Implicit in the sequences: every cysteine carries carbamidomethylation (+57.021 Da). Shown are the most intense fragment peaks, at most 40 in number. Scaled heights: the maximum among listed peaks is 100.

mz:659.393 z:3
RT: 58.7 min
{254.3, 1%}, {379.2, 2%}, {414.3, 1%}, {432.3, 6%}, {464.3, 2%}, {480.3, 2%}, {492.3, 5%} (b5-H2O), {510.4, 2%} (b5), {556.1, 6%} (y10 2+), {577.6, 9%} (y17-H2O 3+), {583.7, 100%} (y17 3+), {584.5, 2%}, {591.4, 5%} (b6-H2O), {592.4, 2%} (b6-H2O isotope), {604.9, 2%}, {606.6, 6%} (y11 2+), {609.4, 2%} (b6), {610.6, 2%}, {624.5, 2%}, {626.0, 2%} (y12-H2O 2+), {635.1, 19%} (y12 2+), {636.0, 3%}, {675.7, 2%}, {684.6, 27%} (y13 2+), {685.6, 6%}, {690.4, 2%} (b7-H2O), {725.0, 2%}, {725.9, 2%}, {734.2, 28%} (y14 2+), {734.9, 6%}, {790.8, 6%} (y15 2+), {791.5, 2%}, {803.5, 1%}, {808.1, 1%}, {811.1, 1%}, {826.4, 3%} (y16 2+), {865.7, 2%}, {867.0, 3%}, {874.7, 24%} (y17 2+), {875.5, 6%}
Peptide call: EVPAIVVGTPGRLSALIQR [90%]
Intensity explained: 81%
Bond coverage: 8 of 18
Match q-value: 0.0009
Protein match: RNA helicase (TCDM_04204, V5B1V6)
Position in protein: 160-178
Measured neutral mass: 1975.157 Da
Stretches of unproven order: E1-V2, P10-R19

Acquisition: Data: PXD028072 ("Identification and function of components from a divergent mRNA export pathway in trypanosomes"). Sampled organism(s): Trypanosoma cruzi Dm28c. The study looks for protein interactors of the mRNA export factors TcSub2 and TceIF4AIII in Trypanosoma cruzi, to find new parts of the trypanosome mRNA maturation and export machinery. Each bait purification is paired with a wild-type control purification. For digestion, trypsin was used. Recorded on LTQ Orbitrap XL ETD. Fragment tolerance: 0.5 m/z.